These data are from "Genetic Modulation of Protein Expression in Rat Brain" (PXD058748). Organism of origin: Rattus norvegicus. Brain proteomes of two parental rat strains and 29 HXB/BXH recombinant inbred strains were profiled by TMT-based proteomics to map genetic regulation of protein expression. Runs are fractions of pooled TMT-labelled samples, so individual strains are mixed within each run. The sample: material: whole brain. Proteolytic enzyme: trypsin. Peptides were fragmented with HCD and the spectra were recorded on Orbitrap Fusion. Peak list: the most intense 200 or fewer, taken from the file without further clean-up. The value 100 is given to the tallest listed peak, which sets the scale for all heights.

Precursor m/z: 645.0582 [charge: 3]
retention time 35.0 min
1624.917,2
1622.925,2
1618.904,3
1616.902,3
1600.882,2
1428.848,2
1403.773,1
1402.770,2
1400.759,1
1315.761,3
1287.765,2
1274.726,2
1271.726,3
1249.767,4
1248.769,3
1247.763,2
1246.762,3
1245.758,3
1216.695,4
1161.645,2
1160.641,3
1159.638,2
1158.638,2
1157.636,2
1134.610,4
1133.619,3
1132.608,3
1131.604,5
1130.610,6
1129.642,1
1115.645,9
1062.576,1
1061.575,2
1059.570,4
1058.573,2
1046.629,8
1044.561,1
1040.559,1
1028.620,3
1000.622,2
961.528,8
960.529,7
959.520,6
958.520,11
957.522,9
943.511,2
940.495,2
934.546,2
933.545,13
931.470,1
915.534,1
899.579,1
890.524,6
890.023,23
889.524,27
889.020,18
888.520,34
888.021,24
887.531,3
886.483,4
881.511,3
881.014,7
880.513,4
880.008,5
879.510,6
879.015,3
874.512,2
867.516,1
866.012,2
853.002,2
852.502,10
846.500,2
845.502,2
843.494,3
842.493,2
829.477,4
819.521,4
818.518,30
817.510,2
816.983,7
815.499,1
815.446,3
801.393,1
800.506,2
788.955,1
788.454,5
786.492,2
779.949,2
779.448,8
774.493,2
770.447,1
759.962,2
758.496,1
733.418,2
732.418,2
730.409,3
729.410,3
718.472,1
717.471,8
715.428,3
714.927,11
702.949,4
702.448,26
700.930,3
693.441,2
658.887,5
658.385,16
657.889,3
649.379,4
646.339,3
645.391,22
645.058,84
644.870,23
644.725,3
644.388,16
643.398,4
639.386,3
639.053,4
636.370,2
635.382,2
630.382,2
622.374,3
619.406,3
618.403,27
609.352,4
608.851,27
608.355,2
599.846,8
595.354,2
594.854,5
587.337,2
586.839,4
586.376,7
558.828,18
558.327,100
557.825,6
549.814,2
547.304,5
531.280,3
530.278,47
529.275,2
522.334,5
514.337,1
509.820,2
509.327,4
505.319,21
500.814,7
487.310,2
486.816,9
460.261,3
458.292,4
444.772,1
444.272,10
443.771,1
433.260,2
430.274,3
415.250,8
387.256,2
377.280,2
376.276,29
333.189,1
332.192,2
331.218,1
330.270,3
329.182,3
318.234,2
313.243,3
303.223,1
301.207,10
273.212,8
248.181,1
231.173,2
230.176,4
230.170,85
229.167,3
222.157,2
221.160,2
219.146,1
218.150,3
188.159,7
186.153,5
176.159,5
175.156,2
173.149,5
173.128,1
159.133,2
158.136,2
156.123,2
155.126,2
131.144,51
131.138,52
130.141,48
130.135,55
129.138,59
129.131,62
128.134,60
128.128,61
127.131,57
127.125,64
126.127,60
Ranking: {"(tmt)-ANDK(tmt)LDTVLEK(tmt)": "99%"}
Mods: a TMT 6/10/11-plex tag on the N-terminus, a TMT 6/10/11-plex tag on K4 and a TMT 6/10/11-plex tag on K11 | Chemical formula: C77[13C]12H152N17[15N]3O26 | Theoretical neutral mass: 1932.1500 Da | Protein: Microtubule-associated protein 2 (Map2, P15146) | Location: 959-969 | Taxon: Rattus norvegicus | Measured neutral mass: 1932.153 Da | Order taken from the database: none
Labelled peaks: reporter ion (126.127); reporter ion (127.125); reporter ion (127.131); reporter ion (128.128); reporter ion (128.134); reporter ion (129.131); reporter ion (129.138); reporter ion (130.135); reporter ion (130.141); reporter ion (131.138); reporter ion (131.144); whole tag (230.170); whole tag M+1 (231.173); a1+ (273.212); b1+ (301.207); y1+ (376.276); y1+ M+1 (377.280); a2+ (387.256); b2+ (415.250); b4++ (444.272); b4++ M+1 (444.772); y2-H2O+ (487.310); b5++ (500.814); y2+ (505.319); b3+ (530.278); b3+ M+1 (531.280); b6-NH3++ (549.814); b6++ (558.327); b6++ M+1 (558.828); internal DK(tmt)L (586.376); internal NDK(tmt) (587.337); b7-H2O++ (599.846); b7++ (608.851); b7++ M+1 (609.352); y3+ (618.403); y3+ M+1 (619.406); precursor-H2O+++ (639.053); precursor-H2O+++ M+1 (639.386); precursor+++ (645.058); precursor+++ M+1 (645.391); b8-H2O++ (649.379); b8++ (658.385); b8++ M+1 (658.887); y8-H2O++ (693.441); y8++ (702.448); y8++ M+1 (702.949); b9++ (714.927); b9++ M+1 (715.428); y4+ (717.471); y4+ M+1 (718.472); y9++ (759.962); b10-H2O++ (770.447); b10++ (779.448); b10++ M+1 (779.949); y5-H2O+ (800.506); y10++ (816.983); y5+ (818.518); y5+ M+1 (819.521); b4+ (887.531); y6-H2O+ (915.534); y6+ (933.545); y6+ M+1 (934.546); b5+ (1000.622); y7-H2O+ (1028.620); y7+ (1046.629); b6+ (1115.645); b7+ (1216.695); a8+ (1287.765); b8+ (1315.761); b9+ (1428.848)